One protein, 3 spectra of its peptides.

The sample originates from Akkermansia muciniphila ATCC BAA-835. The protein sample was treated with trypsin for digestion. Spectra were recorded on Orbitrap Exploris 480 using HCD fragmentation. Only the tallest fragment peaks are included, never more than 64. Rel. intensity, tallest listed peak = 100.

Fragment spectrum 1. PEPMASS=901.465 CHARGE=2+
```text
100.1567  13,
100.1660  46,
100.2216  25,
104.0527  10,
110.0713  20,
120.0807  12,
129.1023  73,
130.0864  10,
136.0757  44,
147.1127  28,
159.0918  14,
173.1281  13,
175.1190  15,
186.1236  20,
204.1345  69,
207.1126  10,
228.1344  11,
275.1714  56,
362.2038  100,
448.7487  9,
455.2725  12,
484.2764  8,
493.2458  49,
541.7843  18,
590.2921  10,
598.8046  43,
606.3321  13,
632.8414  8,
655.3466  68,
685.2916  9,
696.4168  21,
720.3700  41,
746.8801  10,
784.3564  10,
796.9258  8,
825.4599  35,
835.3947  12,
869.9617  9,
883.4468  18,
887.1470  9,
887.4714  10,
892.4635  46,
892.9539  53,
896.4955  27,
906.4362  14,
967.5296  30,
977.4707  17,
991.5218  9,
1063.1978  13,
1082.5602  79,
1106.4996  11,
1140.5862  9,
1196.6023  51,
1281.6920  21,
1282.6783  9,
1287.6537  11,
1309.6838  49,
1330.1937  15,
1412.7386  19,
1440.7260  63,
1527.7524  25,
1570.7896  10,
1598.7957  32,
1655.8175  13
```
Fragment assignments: 147.1127 is y1 +K, 204.1345 is y2 +G, 275.1714 is y3 +A, 362.2038 is y4 +S, 493.2458 is y5 +M, 606.3321 is y6 +L, 720.3700 is y7 +N, 835.3947 is y8 +D, 906.4362 is y9 +A, 977.4707 is y10 +A, 228.1344 is b3 +GVA, 455.2725 is b5 +AR, 696.4168 is b7 +LQ, 825.4599 is b8 +E, 896.4955 is b9 +A, 448.7487 is b9^2+, 967.5296 is b10 +A, 1082.5602 is b11 +D, 541.7843 is b11^2+, 1196.6023 is b12 +N, 598.8046 is b12^2+, 1309.6838 is b13 +L, 655.3466 is b13^2+, 1440.7260 is b14 +M, 1527.7524 is b15 +S, 1598.7957 is b16 +A, 1655.8175 is b17 +G, 130.0864 is y1-NH3, 186.1236 is y2-H2O, 590.2921 is b12-NH3^2+, 129.1023 is a2, 1281.6920 is a13, 1412.7386 is a14, 892.4635 is precursor-H2O^2+, 892.9539 is precursor-NH3^2+, 104.0527 is imm(M)
Possible identities:
* GVAARLQEAADNLMSAGK [very high]

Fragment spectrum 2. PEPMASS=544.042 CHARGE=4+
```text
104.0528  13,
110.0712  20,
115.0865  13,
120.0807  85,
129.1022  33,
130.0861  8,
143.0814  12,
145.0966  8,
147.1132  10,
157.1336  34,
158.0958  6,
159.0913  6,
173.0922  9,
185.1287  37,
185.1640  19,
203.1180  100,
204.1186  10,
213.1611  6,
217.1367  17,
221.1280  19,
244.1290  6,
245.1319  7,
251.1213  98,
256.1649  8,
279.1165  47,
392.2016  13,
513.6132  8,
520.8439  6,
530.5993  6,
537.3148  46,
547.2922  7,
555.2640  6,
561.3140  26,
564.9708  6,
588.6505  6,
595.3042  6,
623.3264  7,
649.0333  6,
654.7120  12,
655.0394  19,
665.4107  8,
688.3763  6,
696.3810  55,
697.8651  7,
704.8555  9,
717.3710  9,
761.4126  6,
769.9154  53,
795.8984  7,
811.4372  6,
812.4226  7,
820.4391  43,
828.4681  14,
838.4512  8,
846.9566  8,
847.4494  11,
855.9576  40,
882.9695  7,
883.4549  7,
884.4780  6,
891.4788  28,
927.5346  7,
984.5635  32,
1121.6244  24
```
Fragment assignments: 147.1132 is y1 +K, 537.3148 is y5, 665.4107 is y6 +K, 828.4681 is y7 +Y, 927.5346 is y8 +V, 984.5635 is y9 +G, 1121.6244 is y10 +H, 561.3140 is y10^2+, 696.3810 is y13^2+ +GNV, 769.9154 is y14^2+ +F, 513.6132 is y14^3+, 820.4391 is y15^2+ +T, 547.2922 is y15^3+, 855.9576 is y16^2+ +A, 891.4788 is y17^2+ +A, 279.1165 is b2 +FM, 392.2016 is b3 +L, 129.1022 is y1-H2O, 130.0861 is y1-NH3, 846.9566 is y16-H2O^2+, 847.4494 is y16-NH3^2+, 882.9695 is y17-NH3^2+, 251.1213 is a2, 115.0865 is internal AA-CO, 143.0814 is internal AA, 145.0966 is internal AT-CO, 157.1336 is internal LA-CO, 173.0922 is internal AT, 185.1287 is internal LA, 217.1367 is internal ML-CO, 244.1290 is internal AAT, 245.1319 is internal ML, 256.1649 is internal LAA, 104.0528 is imm(M), 110.0712 is imm(H), 120.0807 is imm(F)
Possible identities:
* FMLAATFGNVHGVYKPGHVK [very high]

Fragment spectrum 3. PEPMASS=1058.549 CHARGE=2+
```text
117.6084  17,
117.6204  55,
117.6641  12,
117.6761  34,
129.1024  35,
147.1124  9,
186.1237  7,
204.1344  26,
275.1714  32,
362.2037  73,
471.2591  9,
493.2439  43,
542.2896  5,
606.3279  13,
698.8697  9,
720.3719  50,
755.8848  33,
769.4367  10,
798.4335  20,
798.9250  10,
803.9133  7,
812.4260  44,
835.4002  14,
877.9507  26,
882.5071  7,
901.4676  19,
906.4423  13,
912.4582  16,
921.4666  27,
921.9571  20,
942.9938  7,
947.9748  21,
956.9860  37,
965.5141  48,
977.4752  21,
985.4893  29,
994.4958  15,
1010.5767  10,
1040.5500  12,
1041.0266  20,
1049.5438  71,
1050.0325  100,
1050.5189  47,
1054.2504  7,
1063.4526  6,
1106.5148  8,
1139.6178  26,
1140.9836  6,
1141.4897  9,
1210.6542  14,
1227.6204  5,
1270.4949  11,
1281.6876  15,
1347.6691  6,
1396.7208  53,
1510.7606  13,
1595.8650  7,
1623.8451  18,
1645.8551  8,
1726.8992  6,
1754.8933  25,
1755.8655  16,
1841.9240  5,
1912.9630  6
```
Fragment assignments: 147.1124 is y1 +K, 204.1344 is y2 +G, 275.1714 is y3 +A, 362.2037 is y4 +S, 493.2439 is y5 +M, 606.3279 is y6 +L, 720.3719 is y7 +N, 835.4002 is y8 +D, 906.4423 is y9 +A, 977.4752 is y10 +A, 1106.5148 is y11 +E, 1347.6691 is y13 +LQ, 901.4676 is y18^2+, 965.5141 is y19^2+ +K, 471.2591 is b5, 542.2896 is b6 +A, 769.4367 is b8 +AR, 882.5071 is b9 +L, 1010.5767 is b10 +Q, 1139.6178 is b11 +E, 1210.6542 is b12 +A, 1281.6876 is b13 +A, 1396.7208 is b14 +D, 698.8697 is b14^2+, 1510.7606 is b15 +N, 755.8848 is b15^2+, 1623.8451 is b16 +L, 812.4260 is b16^2+, 1754.8933 is b17 +M, 877.9507 is b17^2+, 1841.9240 is b18 +S, 921.4666 is b18^2+, 1912.9630 is b19 +A, 956.9860 is b19^2+, 985.4893 is b20^2+ +G, 129.1024 is y1-H2O, 186.1237 is y2-H2O, 1726.8992 is y17-H2O, 803.9133 is b16-NH3^2+, 912.4582 is b18-H2O^2+, 947.9748 is b19-H2O^2+, 1049.5438 is precursor-H2O^2+, 1050.0325 is precursor-NH3^2+
Possible identities:
* GEKGVAARLQEAADNLMSAGK [very high]

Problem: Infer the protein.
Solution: Fructose-bisphosphate aldolase (Amuc_0721, B2UQ23).

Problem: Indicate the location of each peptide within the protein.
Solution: FMLAATFGNVHGVYKPGHVK (202-221), GEKGVAARLQEAADNLMSAGK (317-337), GVAARLQEAADNLMSAGK (320-337).

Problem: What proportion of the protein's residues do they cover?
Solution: They cover 12% of the protein, 41 of its 343 residues.